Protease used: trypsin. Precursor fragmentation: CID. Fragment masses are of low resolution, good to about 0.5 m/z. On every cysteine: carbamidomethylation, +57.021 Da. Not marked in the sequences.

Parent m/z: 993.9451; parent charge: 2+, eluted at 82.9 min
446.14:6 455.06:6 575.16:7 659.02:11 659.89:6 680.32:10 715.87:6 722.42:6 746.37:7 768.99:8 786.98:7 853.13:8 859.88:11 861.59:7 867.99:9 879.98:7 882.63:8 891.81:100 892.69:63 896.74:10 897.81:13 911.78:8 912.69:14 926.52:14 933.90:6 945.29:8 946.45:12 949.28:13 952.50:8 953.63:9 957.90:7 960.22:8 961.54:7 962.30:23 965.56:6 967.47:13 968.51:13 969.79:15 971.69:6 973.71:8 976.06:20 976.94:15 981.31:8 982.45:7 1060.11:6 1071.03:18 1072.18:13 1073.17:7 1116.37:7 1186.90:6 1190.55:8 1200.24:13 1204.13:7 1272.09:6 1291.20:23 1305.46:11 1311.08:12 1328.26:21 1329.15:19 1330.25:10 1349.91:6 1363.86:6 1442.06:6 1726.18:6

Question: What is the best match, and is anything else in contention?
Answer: GFPDELGAEAM[Oxidation]MFEALDK
Conf.: 90%
Other candidates: GFPDELGAEAMM[Oxidation]FEALDK (10%)
Positional isomers that this scan does not fully resolve.

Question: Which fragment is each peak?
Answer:
y_4 446.14
y_5 575.16
b_6 659.02
b_8-H2O 768.99
b_8 786.98
y_7 853.13
y_16²⁺ 891.81
y_9 1071.03
y_9 M+1 1072.18
b_11-H2O 1116.37
y_10 1200.24
y_12 1328.26
y_12 M+1 1329.15

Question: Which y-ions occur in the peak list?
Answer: y4, y5, y7, y9, y10, y12 and y16.

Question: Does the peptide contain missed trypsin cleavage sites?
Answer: No.